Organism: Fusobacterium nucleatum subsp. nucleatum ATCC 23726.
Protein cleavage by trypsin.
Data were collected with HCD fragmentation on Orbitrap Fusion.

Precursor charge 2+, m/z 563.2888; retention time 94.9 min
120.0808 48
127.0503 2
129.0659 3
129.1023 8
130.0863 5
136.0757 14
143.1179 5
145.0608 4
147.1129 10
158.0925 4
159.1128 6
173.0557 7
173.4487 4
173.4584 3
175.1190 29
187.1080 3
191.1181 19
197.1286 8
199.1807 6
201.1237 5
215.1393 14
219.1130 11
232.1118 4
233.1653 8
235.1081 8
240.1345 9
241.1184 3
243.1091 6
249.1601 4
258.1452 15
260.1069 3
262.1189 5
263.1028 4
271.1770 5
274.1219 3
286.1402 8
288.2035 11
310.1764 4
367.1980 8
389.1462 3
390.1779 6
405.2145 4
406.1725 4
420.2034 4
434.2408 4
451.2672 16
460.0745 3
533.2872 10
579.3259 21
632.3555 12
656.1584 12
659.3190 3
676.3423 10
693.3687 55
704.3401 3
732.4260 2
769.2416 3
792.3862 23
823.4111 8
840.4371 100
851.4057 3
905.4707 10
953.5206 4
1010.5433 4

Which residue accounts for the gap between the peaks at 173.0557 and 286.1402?
A gap of 113.0845 fits leucine or isoleucine (L/I), residue mass 113.0841.

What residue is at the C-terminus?
R (arginine).

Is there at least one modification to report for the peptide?
Yes, the peptide carries deamidation on N1.

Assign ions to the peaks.
175.12 (y1), 288.20 (y2), 451.27 (y3), 579.33 (y4), 693.37 (y5), 840.44 (y6), 953.52 (y7), 1010.54 (y8), 173.06 (b2), 286.14 (b3), 158.09 (y1-NH3), 271.18 (y2-NH3), 434.24 (y3-NH3), 676.34 (y5-NH3), 823.41 (y6-NH3), 145.06 (a2), 258.15 (a3), 243.11 (NQ internal), 262.12 (FN internal), 390.18 (FNQ internal), 405.21 (QYL internal), 406.17 (NQY internal), 120.08 (immonium F), 136.08 (immonium Y)

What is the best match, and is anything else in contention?
N[Deamidated]GIFNQYLR
Assignment confidence: 0.99

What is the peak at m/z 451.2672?
m/z 451.2672 is due to y3, that is, the last 3 residues (YLR), charge 1+.

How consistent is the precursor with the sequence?
Calculation gives m/z 563.2880, hence an error of +1.4 ppm.

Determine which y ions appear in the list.
y1, y2, y3, y4, y5, y6, y7 and y8.